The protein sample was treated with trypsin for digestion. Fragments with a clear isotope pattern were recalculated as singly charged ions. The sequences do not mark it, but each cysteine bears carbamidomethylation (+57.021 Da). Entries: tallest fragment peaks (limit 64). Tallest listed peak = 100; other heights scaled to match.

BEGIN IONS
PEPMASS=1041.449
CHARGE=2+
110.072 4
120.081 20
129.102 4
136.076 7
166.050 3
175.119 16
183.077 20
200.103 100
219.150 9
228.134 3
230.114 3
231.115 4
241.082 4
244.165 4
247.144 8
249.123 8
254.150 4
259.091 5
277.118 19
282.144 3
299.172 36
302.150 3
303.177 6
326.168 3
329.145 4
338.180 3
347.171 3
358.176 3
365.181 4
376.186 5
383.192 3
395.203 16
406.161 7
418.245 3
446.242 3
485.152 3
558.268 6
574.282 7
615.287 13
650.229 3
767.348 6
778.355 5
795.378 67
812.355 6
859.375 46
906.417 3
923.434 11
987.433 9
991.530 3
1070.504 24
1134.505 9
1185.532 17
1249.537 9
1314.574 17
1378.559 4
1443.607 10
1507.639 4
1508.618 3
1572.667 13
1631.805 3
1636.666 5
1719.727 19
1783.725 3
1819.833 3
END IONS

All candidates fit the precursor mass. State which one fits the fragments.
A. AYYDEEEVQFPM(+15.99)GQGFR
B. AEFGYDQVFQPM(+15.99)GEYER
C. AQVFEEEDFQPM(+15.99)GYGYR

Option C, AQVFEEEDFQPM(+15.99)GYGYR.

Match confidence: very high
Ion assignments: 120.081 immonium F, 136.076 immonium Y, 175.119 y1, 183.077 b2-NH3, 200.103 b2, 219.150 int. VF-CO, 228.134 int. QV, 241.082 int. EE-H2O, 247.144 int. VF, 249.123 int. FE-CO, 259.091 int. EE, 277.118 int. FE, 282.144 b3-NH3, 299.172 b3, 338.180 y2, 358.176 int. VFE-H2O, 376.186 int. VFE, 395.203 y3, 406.161 int. FEE, 418.245 a4, 446.242 b4, 558.268 y4, 615.287 y5, 795.378 y7-CH4SO, 859.375 y7, 923.434 y8-CH4SO, 987.433 y8, 1070.504 y9-CH4SO, 1134.505 y9, 1185.532 y10-CH4SO, 1249.537 y10, 1314.574 y11-CH4SO, 1378.559 y11, 1507.639 y12, 1572.667 y13-CH4SO, 1636.666 y13, 1719.727 y14-CH4SO, 1783.725 y14